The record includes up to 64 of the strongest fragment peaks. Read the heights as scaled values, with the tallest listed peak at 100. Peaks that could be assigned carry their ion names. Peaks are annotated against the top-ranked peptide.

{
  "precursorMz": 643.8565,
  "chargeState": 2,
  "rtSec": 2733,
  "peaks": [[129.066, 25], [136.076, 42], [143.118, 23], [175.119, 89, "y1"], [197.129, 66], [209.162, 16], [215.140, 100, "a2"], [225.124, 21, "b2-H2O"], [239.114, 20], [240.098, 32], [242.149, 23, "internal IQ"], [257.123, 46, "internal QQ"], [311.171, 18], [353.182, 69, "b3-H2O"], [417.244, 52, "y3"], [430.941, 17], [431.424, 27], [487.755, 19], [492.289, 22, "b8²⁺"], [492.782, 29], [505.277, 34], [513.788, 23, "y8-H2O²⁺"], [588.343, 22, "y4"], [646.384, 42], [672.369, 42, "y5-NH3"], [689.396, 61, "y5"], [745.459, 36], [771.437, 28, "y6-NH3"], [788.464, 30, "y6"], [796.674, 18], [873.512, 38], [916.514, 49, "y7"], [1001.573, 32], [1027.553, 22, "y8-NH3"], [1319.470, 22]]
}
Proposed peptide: EIQQVTK(carb)LER (highly likely, 90%)
PTMs: carbamylation on K7 | Formula: C54H95N17O19 | Explained intensity: 56% | Backbone bonds with an ion: 7 of 9 | Organism: Salpingoeca rosetta

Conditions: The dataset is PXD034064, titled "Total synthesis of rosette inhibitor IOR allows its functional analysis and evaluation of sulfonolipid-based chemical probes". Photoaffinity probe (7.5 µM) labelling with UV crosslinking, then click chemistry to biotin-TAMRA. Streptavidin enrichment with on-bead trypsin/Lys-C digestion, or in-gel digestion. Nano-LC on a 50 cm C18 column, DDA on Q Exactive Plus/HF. For digestion, trypsin was used.